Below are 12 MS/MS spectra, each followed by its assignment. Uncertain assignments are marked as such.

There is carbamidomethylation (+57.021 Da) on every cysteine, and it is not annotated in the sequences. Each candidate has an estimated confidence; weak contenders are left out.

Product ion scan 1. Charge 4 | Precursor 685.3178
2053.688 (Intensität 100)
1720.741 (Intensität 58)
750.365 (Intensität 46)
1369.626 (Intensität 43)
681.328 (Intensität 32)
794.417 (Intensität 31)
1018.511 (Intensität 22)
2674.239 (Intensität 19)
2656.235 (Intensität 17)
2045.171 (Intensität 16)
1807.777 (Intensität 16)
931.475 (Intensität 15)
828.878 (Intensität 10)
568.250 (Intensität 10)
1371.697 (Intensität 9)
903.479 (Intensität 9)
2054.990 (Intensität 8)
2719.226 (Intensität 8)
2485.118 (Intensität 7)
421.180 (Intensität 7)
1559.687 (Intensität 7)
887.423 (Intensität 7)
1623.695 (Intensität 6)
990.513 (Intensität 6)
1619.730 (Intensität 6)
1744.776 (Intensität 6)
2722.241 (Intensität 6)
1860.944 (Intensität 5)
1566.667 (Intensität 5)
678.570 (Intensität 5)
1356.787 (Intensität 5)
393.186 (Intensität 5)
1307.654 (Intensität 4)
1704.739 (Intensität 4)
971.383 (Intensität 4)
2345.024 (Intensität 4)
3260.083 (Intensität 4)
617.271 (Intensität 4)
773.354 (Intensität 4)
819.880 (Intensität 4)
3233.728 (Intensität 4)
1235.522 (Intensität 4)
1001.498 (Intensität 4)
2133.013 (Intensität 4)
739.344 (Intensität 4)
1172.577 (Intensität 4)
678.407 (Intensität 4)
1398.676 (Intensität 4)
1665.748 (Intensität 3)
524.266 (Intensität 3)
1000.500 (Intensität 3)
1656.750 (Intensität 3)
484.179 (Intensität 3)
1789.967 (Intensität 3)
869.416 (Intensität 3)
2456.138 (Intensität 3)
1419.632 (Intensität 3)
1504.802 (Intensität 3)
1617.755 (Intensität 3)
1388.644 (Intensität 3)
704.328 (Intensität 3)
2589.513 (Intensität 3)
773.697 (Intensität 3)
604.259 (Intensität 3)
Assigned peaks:
524.266: y4+
750.365: y6+ +PE
887.423: y7+ +H
617.271: y9++ +CW
1419.632: y11+ +SV
1566.667: y12+ +M[Oxidation]
1623.695: y13+ +G
1720.741: y14+ +P
1807.777: y15+ +S
773.354: y19+++
421.180: b4+
568.250: b5+ +F
681.328: b6+ +L
794.417: b7+ +L
931.475: b8+ +H
1018.511: b9+ +S
1172.577: b11+ +PG
1665.748: b15+
869.416: y7-H2O+
1559.687: y13-CH4SO+
1656.750: y14-CH4SO+
1000.500: b9-H2O+
1388.644: b13-H2O+
393.186: a4+
903.479: a8+
990.513: a9+
1369.626: p++
604.259: PEETF internal
1001.498: b9-H2O+ iso1
Peptide call: [Gln->pyro-Glu]-QTAHFLLHSPGM[Oxidation]SVCWHPEETFK (confidence 99%)
Share of listed intensity explained: 55% | Bonds covered: 14 of 22

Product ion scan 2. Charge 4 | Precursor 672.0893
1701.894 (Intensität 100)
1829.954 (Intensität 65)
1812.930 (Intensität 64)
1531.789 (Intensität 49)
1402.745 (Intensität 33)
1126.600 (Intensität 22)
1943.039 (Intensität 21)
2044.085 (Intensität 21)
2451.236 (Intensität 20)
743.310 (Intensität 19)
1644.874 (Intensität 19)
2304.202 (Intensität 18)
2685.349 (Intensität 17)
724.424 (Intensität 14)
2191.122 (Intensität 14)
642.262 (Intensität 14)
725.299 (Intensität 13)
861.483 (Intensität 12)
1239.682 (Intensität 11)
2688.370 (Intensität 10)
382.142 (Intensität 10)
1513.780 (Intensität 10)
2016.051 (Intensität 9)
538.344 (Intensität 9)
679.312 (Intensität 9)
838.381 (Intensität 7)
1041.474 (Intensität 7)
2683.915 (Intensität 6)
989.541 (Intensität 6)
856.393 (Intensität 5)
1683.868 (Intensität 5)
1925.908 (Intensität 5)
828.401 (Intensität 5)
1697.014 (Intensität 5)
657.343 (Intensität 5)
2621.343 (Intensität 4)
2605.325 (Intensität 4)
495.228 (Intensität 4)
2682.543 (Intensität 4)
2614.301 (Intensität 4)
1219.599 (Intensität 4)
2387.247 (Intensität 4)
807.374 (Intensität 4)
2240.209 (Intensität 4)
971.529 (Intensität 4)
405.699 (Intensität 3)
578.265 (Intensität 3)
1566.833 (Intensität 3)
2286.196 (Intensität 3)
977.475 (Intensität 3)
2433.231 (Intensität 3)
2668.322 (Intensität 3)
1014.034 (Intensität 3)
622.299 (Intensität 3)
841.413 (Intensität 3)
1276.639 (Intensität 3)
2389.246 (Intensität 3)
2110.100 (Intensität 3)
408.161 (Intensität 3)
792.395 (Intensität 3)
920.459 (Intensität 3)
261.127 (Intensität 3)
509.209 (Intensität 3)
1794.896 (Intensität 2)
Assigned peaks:
538.344: y4+
724.424: y5+ +W
861.483: y6+ +H
989.541: y7+ +Q
1126.600: y8+ +H
1239.682: y9+ +L
1402.745: y10+ +Y
1531.789: y11+ +E
1644.874: y12+ +L
1701.894: y13+ +G
1829.954: y14+ +Q
1943.039: y15+ +L
2044.085: y16+ +T
2191.122: y17+ +M[Oxidation]
2304.202: y18+ +L
2451.236: y19+ +M[Oxidation]
2614.301: y20+ +Y
382.142: b3+ +AYM[Oxidation]
495.228: b4+ +L
642.262: b5+ +M[Oxidation]
743.310: b6+ +T
856.393: b7+ +L
1041.474: b9+ +QG
1513.780: y11-H2O+
1812.930: y14-NH3+
1014.034: y16-NH3++
2240.209: y18-CH4SO+
2286.196: y18-H2O+
2387.247: y19-CH4SO+
2433.231: y19-H2O+
578.265: b5-CH4SO+
679.312: b6-CH4SO+
725.299: b6-H2O+
792.395: b7-CH4SO+
838.381: b7-H2O+
920.459: b8-CH4SO+
977.475: b9-CH4SO+
1219.599: b11-CH4SO+
828.401: a7+
2685.349: p+
261.127: M[Oxidation]L internal
408.161: M[Oxidation]LM[Oxidation] internal
509.209: M[Oxidation]LM[Oxidation]T internal
Peptide call: AYM[Oxidation]LM[Oxidation]TLQGLEYLHQHWILHR (confidence 99%)
Share of listed intensity explained: 88% | Bonds covered: 17 of 20

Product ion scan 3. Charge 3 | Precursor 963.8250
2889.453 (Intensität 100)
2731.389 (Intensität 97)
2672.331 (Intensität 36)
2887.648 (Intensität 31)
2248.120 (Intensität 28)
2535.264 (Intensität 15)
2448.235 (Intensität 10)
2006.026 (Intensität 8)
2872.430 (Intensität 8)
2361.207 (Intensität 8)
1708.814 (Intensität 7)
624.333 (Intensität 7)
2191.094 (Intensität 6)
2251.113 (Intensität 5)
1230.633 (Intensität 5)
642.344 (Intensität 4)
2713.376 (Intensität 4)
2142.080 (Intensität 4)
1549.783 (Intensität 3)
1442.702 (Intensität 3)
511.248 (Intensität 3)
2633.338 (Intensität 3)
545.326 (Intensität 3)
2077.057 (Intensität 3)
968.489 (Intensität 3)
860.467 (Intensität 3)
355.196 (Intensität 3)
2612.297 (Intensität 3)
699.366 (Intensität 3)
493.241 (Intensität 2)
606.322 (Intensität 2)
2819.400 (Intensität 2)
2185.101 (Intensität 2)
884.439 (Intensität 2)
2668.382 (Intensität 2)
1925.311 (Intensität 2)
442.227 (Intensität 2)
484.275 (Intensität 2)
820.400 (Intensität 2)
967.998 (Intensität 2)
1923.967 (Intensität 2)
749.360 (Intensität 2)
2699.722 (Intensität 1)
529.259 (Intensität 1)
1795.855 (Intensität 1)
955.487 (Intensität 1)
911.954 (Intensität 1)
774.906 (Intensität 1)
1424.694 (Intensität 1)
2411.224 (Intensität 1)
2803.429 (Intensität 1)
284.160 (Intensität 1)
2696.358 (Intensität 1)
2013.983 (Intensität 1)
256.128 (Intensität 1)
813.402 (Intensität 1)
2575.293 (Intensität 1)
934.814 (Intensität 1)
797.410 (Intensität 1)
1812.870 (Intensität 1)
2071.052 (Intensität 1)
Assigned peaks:
545.326: y5+
1708.814: y15+
967.998: y17++ +LL
2006.026: y18+ +A
2077.057: y19+ +A
2191.094: y20+ +N
2248.120: y21+ +G
2361.207: y22+ +I
2448.235: y23+ +S
2535.264: y24+ +S
2731.389: y26+ +PV
934.814: y27+++ +A
256.128: b3+ +SAP
355.196: b4+ +V
442.227: b5+ +S
529.259: b6+ +S
642.344: b7+ +I
699.366: b8+ +G
813.402: b9+ +N
884.439: b10+ +A
955.487: b11+ +A
2713.376: y26-H2O+
511.248: b6-H2O+
624.333: b7-H2O+
2889.453: p+
284.160: PVS internal
484.275: PVSSI internal
493.241: FTFP internal
Peptide call: SAPVSSIGNAALLCPHGGLM[Oxidation]FTFPSLTK (confidence 90%)
Share of listed intensity explained: 70% | Bonds covered: 13 of 27

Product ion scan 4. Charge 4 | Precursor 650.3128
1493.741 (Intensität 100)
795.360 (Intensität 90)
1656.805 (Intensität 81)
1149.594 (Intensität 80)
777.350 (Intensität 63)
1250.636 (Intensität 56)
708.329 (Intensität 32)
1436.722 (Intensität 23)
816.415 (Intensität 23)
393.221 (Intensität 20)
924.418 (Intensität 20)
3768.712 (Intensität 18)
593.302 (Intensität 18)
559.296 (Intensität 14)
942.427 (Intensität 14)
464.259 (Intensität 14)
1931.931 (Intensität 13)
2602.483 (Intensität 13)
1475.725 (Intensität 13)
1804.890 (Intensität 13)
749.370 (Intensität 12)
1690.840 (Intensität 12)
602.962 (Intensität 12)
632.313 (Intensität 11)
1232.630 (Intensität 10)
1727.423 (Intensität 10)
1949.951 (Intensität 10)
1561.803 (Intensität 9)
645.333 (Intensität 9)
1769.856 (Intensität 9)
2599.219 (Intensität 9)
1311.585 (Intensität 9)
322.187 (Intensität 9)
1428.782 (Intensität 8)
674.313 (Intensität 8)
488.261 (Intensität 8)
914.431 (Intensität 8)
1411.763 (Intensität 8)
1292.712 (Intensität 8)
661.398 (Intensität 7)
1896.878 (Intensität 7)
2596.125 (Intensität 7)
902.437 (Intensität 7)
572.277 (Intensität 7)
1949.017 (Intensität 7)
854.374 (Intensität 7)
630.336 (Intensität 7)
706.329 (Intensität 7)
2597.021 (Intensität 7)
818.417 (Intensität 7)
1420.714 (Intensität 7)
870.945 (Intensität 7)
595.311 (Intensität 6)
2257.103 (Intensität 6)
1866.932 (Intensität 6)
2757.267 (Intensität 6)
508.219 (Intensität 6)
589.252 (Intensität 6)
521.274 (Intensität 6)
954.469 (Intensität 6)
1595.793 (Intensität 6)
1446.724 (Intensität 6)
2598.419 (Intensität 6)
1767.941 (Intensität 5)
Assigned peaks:
488.261: y4+
559.296: y5+ +A
630.336: y6+ +A
816.415: y7+ +W
1149.594: y10+ +PVH
1250.636: y11+ +T
1436.722: y12+ +W
1493.741: y13+ +G
1656.805: y14+ +Y
902.437: y15++ +F
322.187: b3+ +AHL
393.221: b4+ +A
464.259: b5+ +A
593.302: b6+ +E
708.329: b7+ +D
795.360: b8+ +S
942.427: b9+ +F
1232.630: y11-H2O+
1475.725: y13-H2O+
777.350: b8-H2O+
924.418: b9-H2O+
914.431: a9+
508.219: YGWT internal
Peptide call: AHLAAEDSFYGWTPVHWAAHFGK (confidence 98%)
Share of listed intensity explained: 68% | Bonds covered: 15 of 22

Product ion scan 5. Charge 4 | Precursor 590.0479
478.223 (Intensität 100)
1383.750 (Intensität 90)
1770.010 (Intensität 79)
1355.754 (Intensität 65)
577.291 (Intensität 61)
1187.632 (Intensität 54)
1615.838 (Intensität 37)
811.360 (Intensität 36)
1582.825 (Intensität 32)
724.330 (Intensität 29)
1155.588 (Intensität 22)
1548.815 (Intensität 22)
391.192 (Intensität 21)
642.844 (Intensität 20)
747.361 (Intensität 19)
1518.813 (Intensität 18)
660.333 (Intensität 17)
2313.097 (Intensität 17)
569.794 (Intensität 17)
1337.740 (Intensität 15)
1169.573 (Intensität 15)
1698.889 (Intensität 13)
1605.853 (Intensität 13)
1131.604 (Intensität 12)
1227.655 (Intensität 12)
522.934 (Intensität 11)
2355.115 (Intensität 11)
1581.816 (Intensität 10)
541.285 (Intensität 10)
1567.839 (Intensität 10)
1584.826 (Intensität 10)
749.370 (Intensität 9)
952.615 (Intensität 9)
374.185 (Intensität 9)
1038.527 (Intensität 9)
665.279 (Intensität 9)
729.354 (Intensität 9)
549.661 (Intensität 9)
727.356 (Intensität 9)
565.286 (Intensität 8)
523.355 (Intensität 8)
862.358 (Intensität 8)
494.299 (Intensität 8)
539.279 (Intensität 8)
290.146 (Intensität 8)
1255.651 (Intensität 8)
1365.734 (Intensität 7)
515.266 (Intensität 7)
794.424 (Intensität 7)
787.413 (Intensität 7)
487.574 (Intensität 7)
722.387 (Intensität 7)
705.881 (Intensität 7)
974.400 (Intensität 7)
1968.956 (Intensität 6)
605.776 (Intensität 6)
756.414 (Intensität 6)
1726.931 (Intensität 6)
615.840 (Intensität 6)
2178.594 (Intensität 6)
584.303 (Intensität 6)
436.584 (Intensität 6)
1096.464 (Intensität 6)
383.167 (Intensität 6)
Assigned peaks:
290.146: y2+ +DR
391.192: y3+ +T
478.223: y4+ +S
577.291: y5+ +V
724.330: y6+ +M[Oxidation]
811.360: y7+ +S
523.355: b5+
1187.632: b11+
642.844: b12++ +P
1383.750: b13+ +V
660.333: y6-CH4SO+
747.361: y7-CH4SO+
605.776: y11-NH3++
1968.956: y18-CH4SO+
1365.734: b13-H2O+
1615.838: b15-H2O+
1355.754: a13+
Peptide call: KPVVVFHAHDGPVYSM[Oxidation]VSTDR (confidence 99%)
Share of listed intensity explained: 51% | Bonds covered: 10 of 20

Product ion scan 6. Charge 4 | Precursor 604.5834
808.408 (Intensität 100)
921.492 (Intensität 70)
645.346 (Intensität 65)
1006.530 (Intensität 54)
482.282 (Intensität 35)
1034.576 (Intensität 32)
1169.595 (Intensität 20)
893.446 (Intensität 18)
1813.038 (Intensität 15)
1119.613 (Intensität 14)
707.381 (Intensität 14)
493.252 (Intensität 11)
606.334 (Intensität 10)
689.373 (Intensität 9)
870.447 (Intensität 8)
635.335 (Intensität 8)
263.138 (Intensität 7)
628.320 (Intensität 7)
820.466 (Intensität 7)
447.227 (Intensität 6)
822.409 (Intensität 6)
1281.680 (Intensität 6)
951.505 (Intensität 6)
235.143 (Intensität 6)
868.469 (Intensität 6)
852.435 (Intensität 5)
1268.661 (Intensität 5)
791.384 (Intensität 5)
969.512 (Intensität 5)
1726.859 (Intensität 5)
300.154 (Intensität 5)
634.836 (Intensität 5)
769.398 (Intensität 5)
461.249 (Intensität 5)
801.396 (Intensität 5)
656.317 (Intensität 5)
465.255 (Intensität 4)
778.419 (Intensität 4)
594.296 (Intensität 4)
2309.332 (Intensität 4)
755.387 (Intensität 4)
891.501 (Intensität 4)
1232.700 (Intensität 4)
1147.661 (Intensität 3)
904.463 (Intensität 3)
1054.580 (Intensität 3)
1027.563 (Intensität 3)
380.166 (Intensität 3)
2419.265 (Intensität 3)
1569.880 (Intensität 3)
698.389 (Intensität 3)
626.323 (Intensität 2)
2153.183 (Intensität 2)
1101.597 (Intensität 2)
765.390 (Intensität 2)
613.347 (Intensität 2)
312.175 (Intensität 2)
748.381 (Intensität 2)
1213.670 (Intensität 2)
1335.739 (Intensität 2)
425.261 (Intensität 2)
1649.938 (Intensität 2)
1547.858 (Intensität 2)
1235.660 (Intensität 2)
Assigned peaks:
312.175: y2+ +HR
425.261: y3+ +L
482.282: y4+ +G
645.346: y5+ +Y
808.408: y6+ +Y
921.492: y7+ +L
461.249: y7++
1034.576: y8+ +L
1147.661: y9+ +I
1547.858: y13+
2153.183: y19+
263.138: b2+ +VY
755.387: b7+
868.469: b8+ +I
969.512: b9+ +T
1268.661: b12+ +LAD
634.836: b12++
465.255: y4-NH3+
628.320: y5-NH3+
791.384: y6-NH3+
904.463: y7-NH3+
951.505: b9-H2O+
626.323: b12-NH3++
235.143: a2+
300.154: LAD internal
380.166: AGHN internal
635.335: b12++ iso1
Peptide call: VYLAGHNITLADILLYYGLHR (confidence 99%)
Share of listed intensity explained: 59% | Bonds covered: 12 of 20

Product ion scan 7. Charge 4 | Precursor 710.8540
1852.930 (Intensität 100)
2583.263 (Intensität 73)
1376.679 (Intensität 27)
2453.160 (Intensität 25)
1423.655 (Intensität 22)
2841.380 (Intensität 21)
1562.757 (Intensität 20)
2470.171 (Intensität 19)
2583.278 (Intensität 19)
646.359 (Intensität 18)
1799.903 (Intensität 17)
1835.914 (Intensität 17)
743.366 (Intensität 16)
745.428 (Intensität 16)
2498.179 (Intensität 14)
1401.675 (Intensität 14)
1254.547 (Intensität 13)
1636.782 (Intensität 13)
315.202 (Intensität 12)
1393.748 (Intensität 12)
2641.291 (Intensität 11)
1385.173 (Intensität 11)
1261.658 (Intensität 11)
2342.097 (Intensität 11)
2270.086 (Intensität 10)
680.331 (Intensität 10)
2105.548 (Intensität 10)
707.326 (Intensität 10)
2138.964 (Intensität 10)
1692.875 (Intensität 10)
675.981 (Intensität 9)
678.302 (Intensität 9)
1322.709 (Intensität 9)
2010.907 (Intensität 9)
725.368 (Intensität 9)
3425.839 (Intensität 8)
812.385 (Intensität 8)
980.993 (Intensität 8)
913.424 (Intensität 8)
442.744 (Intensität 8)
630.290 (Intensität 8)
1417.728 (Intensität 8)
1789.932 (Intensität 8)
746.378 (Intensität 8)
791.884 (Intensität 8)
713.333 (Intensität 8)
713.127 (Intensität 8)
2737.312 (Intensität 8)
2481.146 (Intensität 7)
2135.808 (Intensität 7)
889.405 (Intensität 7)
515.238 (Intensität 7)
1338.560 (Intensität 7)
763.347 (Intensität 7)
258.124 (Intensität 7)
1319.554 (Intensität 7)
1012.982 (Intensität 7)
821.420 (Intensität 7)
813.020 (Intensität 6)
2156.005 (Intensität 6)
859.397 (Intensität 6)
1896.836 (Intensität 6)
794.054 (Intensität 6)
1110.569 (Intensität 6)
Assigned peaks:
315.202: y3+ +PAK
646.359: y6+ +SMI
745.428: y7+ +V
1799.903: y15+
2342.097: y19+
2470.171: y20+ +Q
2583.278: y21+ +L
1385.173: y22++ +W
258.124: b2+ +AW
1338.560: b10+
2453.160: y20-NH3+
1376.679: y22-NH3++
Peptide call: AWLQQYHNHCQEILHHVSMIPAK (confidence 90%)
Share of listed intensity explained: 22% | Bonds covered: 9 of 22

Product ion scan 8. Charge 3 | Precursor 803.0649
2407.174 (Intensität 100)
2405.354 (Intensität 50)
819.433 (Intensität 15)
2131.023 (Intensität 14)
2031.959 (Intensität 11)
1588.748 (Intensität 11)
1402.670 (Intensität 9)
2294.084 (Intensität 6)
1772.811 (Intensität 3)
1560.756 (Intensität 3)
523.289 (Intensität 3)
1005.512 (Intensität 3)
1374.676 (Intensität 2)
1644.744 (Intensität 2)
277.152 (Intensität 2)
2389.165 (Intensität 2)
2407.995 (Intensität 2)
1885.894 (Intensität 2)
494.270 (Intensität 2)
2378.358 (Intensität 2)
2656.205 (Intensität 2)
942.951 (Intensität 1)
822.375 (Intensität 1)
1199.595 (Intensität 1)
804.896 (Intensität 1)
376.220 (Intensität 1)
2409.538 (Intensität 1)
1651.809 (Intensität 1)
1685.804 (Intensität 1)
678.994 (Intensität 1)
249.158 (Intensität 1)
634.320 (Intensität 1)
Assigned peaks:
494.270: y4+
819.433: y7+ +PLD
1005.512: y8+ +W
1199.595: y10+ +GH
822.375: y13++ +HCF
942.951: y15++ +LQ
2031.959: y16+ +F
2131.023: y17+ +V
2294.084: y18+ +Y
277.152: b2+ +LY
376.220: b3+ +V
523.289: b4+ +F
1402.670: b11+
1588.748: b12+ +W
1685.804: b13+ +P
249.158: a2+
1374.676: a11+
1560.756: a12+
2407.174: p+
Peptide call: LYVFLQHCFGHWPLDATFR (confidence 99%)
Share of listed intensity explained: 73% | Bonds covered: 10 of 18

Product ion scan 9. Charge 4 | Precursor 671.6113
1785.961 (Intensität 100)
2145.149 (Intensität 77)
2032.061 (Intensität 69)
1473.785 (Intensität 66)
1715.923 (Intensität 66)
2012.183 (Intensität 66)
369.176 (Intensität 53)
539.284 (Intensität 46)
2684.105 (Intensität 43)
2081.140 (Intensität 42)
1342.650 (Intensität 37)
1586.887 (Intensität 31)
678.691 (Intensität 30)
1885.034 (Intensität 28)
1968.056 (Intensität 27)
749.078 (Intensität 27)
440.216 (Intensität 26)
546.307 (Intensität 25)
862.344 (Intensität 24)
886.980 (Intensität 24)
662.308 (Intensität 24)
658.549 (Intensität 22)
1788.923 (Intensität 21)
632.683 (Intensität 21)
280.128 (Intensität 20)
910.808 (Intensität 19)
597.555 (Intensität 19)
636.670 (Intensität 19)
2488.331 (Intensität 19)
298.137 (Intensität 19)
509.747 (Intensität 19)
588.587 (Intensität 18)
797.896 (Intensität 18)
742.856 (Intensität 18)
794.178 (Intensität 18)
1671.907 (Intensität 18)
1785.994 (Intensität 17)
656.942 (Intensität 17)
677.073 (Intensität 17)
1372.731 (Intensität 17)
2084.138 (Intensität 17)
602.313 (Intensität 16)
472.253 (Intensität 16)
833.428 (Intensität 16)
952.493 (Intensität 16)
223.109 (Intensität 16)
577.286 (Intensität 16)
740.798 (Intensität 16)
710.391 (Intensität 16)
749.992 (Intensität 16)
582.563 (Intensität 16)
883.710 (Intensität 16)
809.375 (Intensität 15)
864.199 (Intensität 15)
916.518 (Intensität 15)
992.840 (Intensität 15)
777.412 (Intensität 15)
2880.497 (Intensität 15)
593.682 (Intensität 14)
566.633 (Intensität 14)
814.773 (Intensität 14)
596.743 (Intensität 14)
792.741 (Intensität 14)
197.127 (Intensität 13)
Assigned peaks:
1372.731: y11+
1473.785: y12+ +T
1586.887: y13+ +L
1785.961: y15+ +AQ
1885.034: y16+ +V
2032.061: y17+ +M[Oxidation]
2145.149: y18+ +L
298.137: b3+ +[Gln->pyro-Glu]-QSV
369.176: b4+ +A
440.216: b5+ +A
539.284: b6+ +V
1968.056: y17-CH4SO+
2081.140: y18-CH4SO+
280.128: b3-H2O+
Peptide call: [Gln->pyro-Glu]-QSVAAVLM[Oxidation]VAQLTQRPVHICHVAR (confidence 90%)
Share of listed intensity explained: 38% | Bonds covered: 10 of 23

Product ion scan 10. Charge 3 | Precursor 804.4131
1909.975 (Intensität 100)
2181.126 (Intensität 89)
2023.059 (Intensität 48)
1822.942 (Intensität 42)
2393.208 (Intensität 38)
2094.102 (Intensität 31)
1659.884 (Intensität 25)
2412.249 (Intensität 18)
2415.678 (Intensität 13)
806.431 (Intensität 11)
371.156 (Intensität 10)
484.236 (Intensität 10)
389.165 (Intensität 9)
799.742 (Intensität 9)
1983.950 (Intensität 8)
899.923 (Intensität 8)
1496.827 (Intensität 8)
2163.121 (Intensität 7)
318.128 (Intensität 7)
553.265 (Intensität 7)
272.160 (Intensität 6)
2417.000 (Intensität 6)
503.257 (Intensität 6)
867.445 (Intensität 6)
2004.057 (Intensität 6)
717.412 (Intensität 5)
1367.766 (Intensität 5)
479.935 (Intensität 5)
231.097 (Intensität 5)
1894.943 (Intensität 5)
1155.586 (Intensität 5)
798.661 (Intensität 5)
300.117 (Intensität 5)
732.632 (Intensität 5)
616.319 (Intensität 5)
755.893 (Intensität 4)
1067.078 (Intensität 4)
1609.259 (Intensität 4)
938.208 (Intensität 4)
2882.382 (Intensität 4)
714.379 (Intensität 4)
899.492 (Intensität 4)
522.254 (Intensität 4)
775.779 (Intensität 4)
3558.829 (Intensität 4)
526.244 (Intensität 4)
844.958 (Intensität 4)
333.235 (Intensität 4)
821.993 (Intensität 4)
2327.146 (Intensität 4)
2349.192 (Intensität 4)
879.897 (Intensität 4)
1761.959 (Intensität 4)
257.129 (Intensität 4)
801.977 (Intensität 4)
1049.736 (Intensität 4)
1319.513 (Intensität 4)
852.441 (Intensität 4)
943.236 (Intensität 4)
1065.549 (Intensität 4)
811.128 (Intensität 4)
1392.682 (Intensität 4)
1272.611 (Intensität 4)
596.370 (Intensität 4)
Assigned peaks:
1367.766: y11+
1496.827: y12+ +E
1659.884: y13+ +Y
1822.942: y14+ +Y
1909.975: y15+ +S
2023.059: y16+ +L
2094.102: y17+ +A
2181.126: y18+ +S
1155.586: y19++ +E
231.097: b2+ +TE
318.128: b3+ +S
389.165: b4+ +A
2163.121: y18-H2O+
300.117: b3-H2O+
371.156: b4-H2O+
484.236: b5-H2O+
272.160: SAL internal
553.265: YEFL internal
Peptide call: TESALSYYEFLLHIQQQVNK (confidence 90%)
Share of listed intensity explained: 60% | Bonds covered: 9 of 19

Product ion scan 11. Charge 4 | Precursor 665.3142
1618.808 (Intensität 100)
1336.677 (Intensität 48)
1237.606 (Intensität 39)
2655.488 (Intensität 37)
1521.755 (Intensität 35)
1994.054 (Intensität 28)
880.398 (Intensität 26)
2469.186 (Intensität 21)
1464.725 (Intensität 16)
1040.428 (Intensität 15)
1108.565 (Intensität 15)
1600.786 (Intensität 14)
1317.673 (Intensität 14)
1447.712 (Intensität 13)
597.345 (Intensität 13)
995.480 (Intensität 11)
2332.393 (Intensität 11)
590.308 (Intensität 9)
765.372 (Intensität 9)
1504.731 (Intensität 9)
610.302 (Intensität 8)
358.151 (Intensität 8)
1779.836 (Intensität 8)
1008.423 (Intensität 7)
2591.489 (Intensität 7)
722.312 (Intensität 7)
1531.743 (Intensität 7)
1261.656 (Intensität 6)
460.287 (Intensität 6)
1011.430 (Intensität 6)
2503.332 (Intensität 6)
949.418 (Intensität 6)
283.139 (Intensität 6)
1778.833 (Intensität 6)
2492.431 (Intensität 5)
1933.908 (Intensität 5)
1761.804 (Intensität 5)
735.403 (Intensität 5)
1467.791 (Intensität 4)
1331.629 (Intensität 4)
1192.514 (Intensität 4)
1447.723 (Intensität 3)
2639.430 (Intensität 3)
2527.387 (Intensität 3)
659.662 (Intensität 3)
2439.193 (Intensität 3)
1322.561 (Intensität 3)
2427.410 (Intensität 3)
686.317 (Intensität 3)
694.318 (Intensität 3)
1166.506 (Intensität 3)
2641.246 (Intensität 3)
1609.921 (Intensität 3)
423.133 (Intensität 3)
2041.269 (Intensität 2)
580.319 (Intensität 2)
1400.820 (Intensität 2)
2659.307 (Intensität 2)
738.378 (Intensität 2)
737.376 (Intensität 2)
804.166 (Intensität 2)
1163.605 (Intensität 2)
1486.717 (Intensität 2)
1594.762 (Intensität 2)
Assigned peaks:
460.287: y4+
597.345: y5+ +H
995.480: y8+ +CTH
1108.565: y9+ +L
1237.606: y10+ +E
1336.677: y11+ +V
1464.725: y12+ +Q
1521.755: y13+ +G
1618.808: y14+ +P
1778.833: y15+ +C
358.151: b3+ +GHY
765.372: b6+ +FLF
880.398: b7+ +D
1040.428: b8+ +C
1322.561: b11+ +PGQ
580.319: y5-NH3+
610.302: y10-H2O++
1447.712: y12-NH3+
1504.731: y13-NH3+
1600.786: y14-H2O+
1761.804: y15-NH3+
737.376: a6+
283.139: PGQ internal
423.133: FDC internal
1779.836: y15+ iso1
Peptide call: GHYFLFDCPGQVELCTHHTALR (confidence 98%)
Share of listed intensity explained: 63% | Bonds covered: 12 of 21

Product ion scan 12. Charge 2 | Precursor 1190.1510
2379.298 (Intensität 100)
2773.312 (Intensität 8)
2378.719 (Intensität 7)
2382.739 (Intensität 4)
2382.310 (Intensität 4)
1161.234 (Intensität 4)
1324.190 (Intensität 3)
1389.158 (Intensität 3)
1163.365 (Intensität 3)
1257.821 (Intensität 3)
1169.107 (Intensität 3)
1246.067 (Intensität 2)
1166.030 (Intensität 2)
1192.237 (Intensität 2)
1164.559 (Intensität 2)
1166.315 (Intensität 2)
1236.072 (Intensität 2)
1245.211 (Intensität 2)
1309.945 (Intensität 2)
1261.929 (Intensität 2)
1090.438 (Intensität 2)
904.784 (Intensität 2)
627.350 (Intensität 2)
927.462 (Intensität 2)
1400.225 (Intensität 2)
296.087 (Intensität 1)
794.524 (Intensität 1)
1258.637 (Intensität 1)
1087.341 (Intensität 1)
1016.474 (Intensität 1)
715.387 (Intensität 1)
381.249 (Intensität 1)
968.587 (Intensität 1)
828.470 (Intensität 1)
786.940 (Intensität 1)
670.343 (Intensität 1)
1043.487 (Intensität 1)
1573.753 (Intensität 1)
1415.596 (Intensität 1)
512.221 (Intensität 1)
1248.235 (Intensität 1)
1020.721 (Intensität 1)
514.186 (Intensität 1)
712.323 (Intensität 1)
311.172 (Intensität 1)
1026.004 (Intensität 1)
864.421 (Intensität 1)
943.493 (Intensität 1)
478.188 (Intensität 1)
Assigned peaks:
627.350: y5+
715.387: b6+
828.470: b7+ +L
943.493: b8+ +D
2379.298: p+
Peptide call: VELHVHLDGAIKPETILYFGK (confidence 60%)

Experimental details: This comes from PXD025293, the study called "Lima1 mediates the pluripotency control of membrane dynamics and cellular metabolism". Sample source (organism): Mus musculus. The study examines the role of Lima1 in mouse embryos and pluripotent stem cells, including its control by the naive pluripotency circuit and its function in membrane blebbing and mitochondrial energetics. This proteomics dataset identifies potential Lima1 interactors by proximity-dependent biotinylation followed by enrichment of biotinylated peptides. The proteins had been digested by trypsin. Instrument used: timsTOF Pro. Fragment peaks have been charge-reduced to 1+ wherever their charge could be determined.